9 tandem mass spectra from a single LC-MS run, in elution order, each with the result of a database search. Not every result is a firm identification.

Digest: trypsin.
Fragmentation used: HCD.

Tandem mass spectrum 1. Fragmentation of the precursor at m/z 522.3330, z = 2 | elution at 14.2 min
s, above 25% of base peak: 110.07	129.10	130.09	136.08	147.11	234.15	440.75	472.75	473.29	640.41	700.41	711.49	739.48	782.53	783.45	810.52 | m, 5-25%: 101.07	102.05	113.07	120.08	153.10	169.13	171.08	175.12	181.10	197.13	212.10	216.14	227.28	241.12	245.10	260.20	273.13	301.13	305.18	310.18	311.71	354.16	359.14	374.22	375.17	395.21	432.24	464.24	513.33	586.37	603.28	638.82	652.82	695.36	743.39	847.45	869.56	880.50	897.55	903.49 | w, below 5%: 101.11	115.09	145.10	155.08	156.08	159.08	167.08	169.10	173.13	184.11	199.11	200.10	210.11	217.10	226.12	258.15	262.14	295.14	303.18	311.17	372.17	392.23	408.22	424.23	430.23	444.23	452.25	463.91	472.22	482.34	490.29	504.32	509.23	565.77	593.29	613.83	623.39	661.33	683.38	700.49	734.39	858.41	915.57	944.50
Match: RILVTGVASK, confident, 99%
Mass error: +1.5 ppm
Matched intensity: 37%
Peak identities: y1 147.11 | y2 234.15 | y3 305.18 | b4 482.34 | b6 640.41 | b7 739.48 | b8 810.52 | b9 897.55 | y1-H2O 129.10 | y1-NH3 130.09 | y2-H2O 216.14 | b6-NH3 623.39 | b6-H2O++ 311.71 | a7 711.49 | a8 782.53 | a9 869.56 | p-H2O++ 513.33 | int. VTG 258.15 | imm. K 101.11

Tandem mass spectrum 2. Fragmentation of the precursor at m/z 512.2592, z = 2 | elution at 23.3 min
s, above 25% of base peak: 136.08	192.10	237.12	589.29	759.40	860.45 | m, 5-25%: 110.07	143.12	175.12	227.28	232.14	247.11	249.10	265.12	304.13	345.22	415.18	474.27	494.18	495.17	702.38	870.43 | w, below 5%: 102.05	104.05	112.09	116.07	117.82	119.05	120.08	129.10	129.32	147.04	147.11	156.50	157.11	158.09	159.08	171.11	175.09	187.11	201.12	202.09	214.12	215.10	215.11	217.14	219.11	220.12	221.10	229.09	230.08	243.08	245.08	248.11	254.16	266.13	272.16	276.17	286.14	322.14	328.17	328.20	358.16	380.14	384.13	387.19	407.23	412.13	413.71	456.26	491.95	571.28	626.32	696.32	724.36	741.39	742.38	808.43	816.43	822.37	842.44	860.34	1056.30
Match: YTGIDEIGR, confident, 99%
Mass error: +0.6 ppm
Matched intensity: 73%
Peak identities: y1 175.12 | y2 232.14 | y3 345.22 | y4 474.27 | y5 589.29 | y6 702.38 | y7 759.40 | y8 860.45 | b2 265.12 | b3 322.14 | y1-H2O 157.11 | y1-NH3 158.09 | y2-NH3 215.11 | y3-NH3 328.20 | y4-H2O 456.26 | y5-H2O 571.28 | y7-H2O 741.39 | y7-NH3 742.38 | y8-H2O 842.44 | b2-H2O 247.11 | b3-H2O 304.13 | a2 237.12 | int. GI-CO 143.12 | int. TG 159.08 | int. GI 171.11 | int. DE 245.08 | int. TGI 272.16 | int. GID 286.14 | int. IDE 358.16 | int. TGID 387.19 | int. GIDE 415.18 | imm. E 102.05 | imm. R-NH3 112.09 | imm. Y 136.08

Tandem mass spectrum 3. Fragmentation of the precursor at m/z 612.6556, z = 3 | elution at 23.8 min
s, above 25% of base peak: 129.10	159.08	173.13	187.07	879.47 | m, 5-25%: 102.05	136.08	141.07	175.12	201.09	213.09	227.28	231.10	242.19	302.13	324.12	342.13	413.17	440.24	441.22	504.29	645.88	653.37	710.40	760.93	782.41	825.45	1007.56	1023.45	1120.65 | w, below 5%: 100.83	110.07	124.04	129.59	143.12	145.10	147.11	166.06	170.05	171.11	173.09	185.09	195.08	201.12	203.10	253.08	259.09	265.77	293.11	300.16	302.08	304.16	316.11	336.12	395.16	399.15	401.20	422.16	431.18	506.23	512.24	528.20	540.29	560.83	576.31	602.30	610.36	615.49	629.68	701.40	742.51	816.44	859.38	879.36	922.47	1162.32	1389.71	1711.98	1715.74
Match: GEETEAVLKPELVHER, leaning, 65%; else GEETEAVLKPEIVHER, doubtful, 35%
Peak identities (best match): y1 175.12 | y2 304.16 | y3 441.22 | y4 540.29 | y5 653.37 | y6 782.41 | y7 879.47 | y7++ 440.24 | y8 1007.56 | y8++ 504.29 | y9 1120.65 | y9++ 560.83 | y10++ 610.36 | y11++ 645.88 | y12++ 710.40 | y13++ 760.93 | y14++ 825.45 | b2 187.07 | b3 316.11 | y12-H2O++ 701.40 | y14-H2O++ 816.44 | b4-H2O 399.15 | b5-H2O 528.20 | a2 159.08 | int. AV-CO 143.12 | int. AV 171.11 | int. EA-CO 173.09 | int. EA 201.09 | int. ET-CO 203.10 | int. ET-H2O 213.09 | int. ET 231.10 | int. LK 242.19 | int. EE 259.09 | int. EAV 300.16 | int. TEA 302.13 | int. TEAV 401.20 | int. ETEA 431.18 | int. PELVH 576.31 | imm. E 102.05 | imm. H 110.07

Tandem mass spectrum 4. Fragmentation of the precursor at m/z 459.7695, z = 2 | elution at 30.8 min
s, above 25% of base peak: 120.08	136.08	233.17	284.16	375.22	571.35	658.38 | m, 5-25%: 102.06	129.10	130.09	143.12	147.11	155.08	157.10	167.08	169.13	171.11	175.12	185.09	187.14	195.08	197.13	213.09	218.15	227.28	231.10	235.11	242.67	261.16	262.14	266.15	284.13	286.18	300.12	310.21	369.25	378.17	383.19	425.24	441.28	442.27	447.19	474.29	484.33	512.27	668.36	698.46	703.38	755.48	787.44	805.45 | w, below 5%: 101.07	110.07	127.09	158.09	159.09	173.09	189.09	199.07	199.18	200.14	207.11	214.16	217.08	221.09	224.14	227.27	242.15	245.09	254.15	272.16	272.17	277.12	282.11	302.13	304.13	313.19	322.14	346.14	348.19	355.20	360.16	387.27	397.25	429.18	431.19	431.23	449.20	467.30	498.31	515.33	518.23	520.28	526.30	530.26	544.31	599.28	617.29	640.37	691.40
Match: LFSPVIDK, confident, 99%
Mass error: +2.4 ppm
Matched intensity: 46%
Peak identities: y1 147.11 | y2 262.14 | y3 375.22 | y4 474.29 | y5 571.35 | y5++ 286.18 | y6 658.38 | y7 805.45 | b2 261.16 | b3 348.19 | b5 544.31 | y1-H2O 129.10 | y1-NH3 130.09 | y6-H2O 640.37 | y7-H2O 787.44 | b5-H2O 526.30 | a2 233.17 | int. SPV-H2O 266.15 | int. SPV 284.16 | int. PVI 310.21 | int. SPVI 397.25 | int. PVID 425.24 | int. FSPV 431.23 | imm. F 120.08

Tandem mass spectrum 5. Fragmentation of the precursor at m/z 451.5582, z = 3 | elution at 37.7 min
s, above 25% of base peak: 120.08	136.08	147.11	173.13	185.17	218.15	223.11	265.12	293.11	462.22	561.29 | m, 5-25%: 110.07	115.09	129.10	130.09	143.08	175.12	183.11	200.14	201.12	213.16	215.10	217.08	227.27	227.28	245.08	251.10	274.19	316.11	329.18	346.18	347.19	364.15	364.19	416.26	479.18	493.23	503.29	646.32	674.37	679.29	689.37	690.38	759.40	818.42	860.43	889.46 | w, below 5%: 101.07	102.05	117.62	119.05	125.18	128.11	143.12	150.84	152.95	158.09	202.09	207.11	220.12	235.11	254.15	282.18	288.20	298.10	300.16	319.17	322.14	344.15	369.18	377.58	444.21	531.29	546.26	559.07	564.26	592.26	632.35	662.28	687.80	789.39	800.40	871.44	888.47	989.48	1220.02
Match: SLYEADLVDEAK, confident, 99%
Mass error: +1.5 ppm
Matched intensity: 67%
Peak identities: y1 147.11 | y2 218.15 | y3 347.19 | y4 462.22 | y5 561.29 | y6 674.37 | y8 860.43 | y9 989.48 | b2 201.12 | b3 364.19 | b4 493.23 | b5 564.26 | b6 679.29 | y1-H2O 129.10 | y1-NH3 130.09 | y2-H2O 200.14 | y3-H2O 329.18 | y4-H2O 444.21 | b2-H2O 183.11 | b3-H2O 346.18 | b5-H2O 546.26 | a2 173.13 | int. LV-CO 185.17 | int. LV 213.16 | int. VD 215.10 | int. DE-CO 217.08 | int. DE 245.08 | int. YE-CO 265.12 | int. YE 293.11 | int. EAD-H2O 298.10 | int. ADL 300.16 | int. EAD 316.11 | int. VDE 344.15 | int. YEA 364.15 | int. YEAD 479.18 | imm. E 102.05 | imm. Y 136.08

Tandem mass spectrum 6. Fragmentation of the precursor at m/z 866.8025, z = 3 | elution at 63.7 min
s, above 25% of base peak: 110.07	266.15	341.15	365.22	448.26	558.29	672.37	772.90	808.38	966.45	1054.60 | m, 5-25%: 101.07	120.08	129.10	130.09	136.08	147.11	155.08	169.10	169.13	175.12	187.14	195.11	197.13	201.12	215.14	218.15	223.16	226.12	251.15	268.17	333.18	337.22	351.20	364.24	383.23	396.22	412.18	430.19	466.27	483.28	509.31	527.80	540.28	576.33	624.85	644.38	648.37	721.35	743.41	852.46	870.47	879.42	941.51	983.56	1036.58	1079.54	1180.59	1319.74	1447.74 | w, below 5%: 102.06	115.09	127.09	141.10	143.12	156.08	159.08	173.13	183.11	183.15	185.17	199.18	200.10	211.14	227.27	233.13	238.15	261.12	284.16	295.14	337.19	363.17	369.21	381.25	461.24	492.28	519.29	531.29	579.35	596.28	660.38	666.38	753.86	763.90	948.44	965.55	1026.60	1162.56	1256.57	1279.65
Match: LPVAQYPTIAPPAVTISASYPGADAK, confident, 99%
Mass error: +4.4 ppm
Matched intensity: 74%
Peak identities: y1 147.11 | y2 218.15 | y3 333.18 | y5 461.24 | y6 558.29 | y7 721.35 | y8 808.38 | y9 879.42 | y10 966.45 | y11 1079.54 | y11++ 540.28 | y12 1180.59 | y13 1279.65 | y15 1447.74 | y16++ 772.90 | b2 211.14 | b4 381.25 | b5 509.31 | b6 672.37 | b8 870.47 | b9 983.56 | b10 1054.60 | b13 1319.74 | y1-H2O 129.10 | y1-NH3 130.09 | y2-NH3 201.12 | y10-H2O 948.44 | y16-H2O++ 763.90 | b5-NH3 492.28 | b8-H2O 852.46 | b9-H2O 965.55 | b10-H2O 1036.58 | a2 183.15 | a6 644.38 | a10 1026.60 | int. PG-CO 127.09 | int. AP-CO 141.10 | int. PG 155.08 | int. SA 159.08 | int. AP 169.10 | int. PV-CO 169.13 | int. TI-CO 187.14 | int. PP 195.11 | int. PV 197.13 | int. AQ 200.10 | int. TI 215.14 | int. PGA 226.12 | int. YP-CO 233.13 | int. YP 261.12 | int. APP 266.15 | int. PVA 268.17 | int. APPA 337.19 | int. PGAD 341.15 | int. AQY 363.17 | int. PPAV 365.22 | int. PAVT 369.21 | int. PTIA 383.23 | int. PVAQ 396.22 | int. PGADA 412.18 | int. PPAVT 466.27 | int. PPAVTI 579.35 | imm. Q 101.07 | imm. Y 136.08

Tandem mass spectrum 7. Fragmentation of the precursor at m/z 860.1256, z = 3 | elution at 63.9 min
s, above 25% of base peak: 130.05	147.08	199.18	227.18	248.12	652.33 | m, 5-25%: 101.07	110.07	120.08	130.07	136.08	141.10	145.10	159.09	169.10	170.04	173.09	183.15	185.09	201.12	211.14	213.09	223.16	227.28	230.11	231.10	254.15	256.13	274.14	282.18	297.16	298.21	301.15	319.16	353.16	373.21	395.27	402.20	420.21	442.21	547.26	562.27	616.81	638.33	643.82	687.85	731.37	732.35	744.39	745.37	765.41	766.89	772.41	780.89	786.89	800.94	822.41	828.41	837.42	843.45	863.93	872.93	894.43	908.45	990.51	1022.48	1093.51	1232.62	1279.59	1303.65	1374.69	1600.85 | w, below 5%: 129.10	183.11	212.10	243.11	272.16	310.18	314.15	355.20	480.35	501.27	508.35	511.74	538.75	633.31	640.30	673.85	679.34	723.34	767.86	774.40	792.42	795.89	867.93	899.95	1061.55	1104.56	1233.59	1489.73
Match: LIAPLPAQHQAFNQAWTTAVTATQ, fairly confident, 90%
Mass error: +8.1 ppm
Matched intensity: 63%
Peak identities: y1 147.08 | y2 248.12 | y3 319.16 | y4 420.21 | b2 227.18 | b3 298.21 | b4 395.27 | b5 508.35 | b14++ 765.41 | b15 1600.85 | b15++ 800.94 | y1-NH3 130.05 | y2-H2O 230.11 | y2-NH3 231.10 | y3-H2O 301.15 | y4-H2O 402.20 | y5-H2O 501.27 | y8-H2O 774.40 | a2 199.18 | a5 480.35 | int. AP-CO 141.10 | int. TA-CO 145.10 | int. AP 169.10 | int. TA 173.09 | int. VT-H2O 183.11 | int. PL-CO 183.15 | int. VT 201.12 | int. PL 211.14 | int. NQ 243.11 | int. TAV-H2O 254.15 | int. TTA-H2O 256.13 | int. TAV 272.16 | int. TTA 274.14 | int. IAP 282.18 | int. PAQ 297.16 | int. NQA 314.15 | int. TTAV 373.21 | int. PAQHQ 562.27 | int. PAQHQA 633.31 | imm. Q 101.07 | imm. H 110.07 | imm. F 120.08 | imm. W 159.09

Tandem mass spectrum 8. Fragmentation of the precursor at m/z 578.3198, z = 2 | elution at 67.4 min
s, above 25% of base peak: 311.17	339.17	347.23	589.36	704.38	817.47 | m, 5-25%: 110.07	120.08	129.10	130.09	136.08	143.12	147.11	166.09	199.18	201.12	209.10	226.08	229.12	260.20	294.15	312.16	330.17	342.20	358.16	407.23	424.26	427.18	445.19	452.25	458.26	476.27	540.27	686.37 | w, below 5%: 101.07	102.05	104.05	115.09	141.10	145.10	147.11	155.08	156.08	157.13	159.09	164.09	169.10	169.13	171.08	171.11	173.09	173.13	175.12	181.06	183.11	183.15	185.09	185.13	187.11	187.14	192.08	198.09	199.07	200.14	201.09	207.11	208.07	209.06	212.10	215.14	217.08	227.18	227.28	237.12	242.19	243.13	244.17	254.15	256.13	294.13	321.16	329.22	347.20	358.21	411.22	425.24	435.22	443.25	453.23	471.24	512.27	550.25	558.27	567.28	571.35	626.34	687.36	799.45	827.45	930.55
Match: [Gln->pyro-Glu]-QNLLDIESLK, confident, 99%
Mass error: +5.8 ppm
Matched intensity: 75%
Peak identities: y1 147.11 | y2 260.20 | y3 347.23 | y4 476.27 | y5 589.36 | y6 704.38 | y7 817.47 | y8 930.55 | b2 226.08 | b3 339.17 | b4 452.25 | b5 567.28 | y1-H2O 129.10 | y1-NH3 130.09 | y2-H2O 242.19 | y3-H2O 329.22 | y4-H2O 458.26 | y5-H2O 571.35 | y6-H2O 686.37 | y6-NH3 687.36 | y7-H2O 799.45 | b2-H2O 208.07 | b2-NH3 209.06 | b3-H2O 321.16 | b4-NH3 435.22 | b5-NH3 550.25 | a2 198.09 | a3 311.17 | a4 424.26 | int. SL-CO 173.13 | int. SL-H2O 183.11 | int. ES-H2O 199.07 | int. LL-CO 199.18 | int. SL 201.12 | int. IE-CO 215.14 | int. ES 217.08 | int. LL 227.18 | int. LD 229.12 | int. IE 243.13 | int. IES-H2O 312.16 | int. IES 330.17 | int. LLD 342.20 | int. DIE 358.16 | int. IESL 443.25 | int. DIES 445.19 | int. LDIE 471.24 | imm. Q 101.07 | imm. E 102.05

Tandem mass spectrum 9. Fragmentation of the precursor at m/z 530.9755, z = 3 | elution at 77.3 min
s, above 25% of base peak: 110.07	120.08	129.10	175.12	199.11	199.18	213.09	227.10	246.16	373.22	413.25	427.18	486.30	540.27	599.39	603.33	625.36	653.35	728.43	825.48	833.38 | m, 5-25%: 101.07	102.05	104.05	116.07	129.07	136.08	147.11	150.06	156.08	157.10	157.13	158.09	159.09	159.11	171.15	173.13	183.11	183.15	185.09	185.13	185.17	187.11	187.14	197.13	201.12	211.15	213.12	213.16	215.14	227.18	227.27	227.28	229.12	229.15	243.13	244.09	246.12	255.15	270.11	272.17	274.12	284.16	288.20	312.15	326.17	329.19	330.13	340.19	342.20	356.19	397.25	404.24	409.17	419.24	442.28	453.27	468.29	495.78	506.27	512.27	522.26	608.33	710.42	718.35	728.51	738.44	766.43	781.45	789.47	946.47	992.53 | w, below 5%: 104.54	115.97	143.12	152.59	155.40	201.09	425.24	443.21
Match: LPDVDLLPELITPR, confident, 99%
Mass error: +1.1 ppm
Matched intensity: 50%
Peak identities: y1 175.12 | y2 272.17 | y3 373.22 | y4 486.30 | y5 599.39 | y6 728.43 | y7 825.48 | y7++ 413.25 | b2 211.15 | b3 326.17 | b4 425.24 | b5 540.27 | b6 653.35 | b7 766.43 | b9 992.53 | y1-NH3 158.09 | y2-NH3 255.15 | y3-NH3 356.19 | y4-H2O 468.29 | y6-H2O 710.42 | y7-H2O++ 404.24 | b5-H2O 522.26 | a2 183.15 | a4 397.25 | a5 512.27 | a6 625.36 | a7 738.44 | int. PDV 312.15 | int. DVD 330.13 | int. LPE 340.19 | int. DLL 342.20 | int. PDVD 427.18 | int. DVDL 443.21 | int. LLPE 453.27 | imm. E 102.05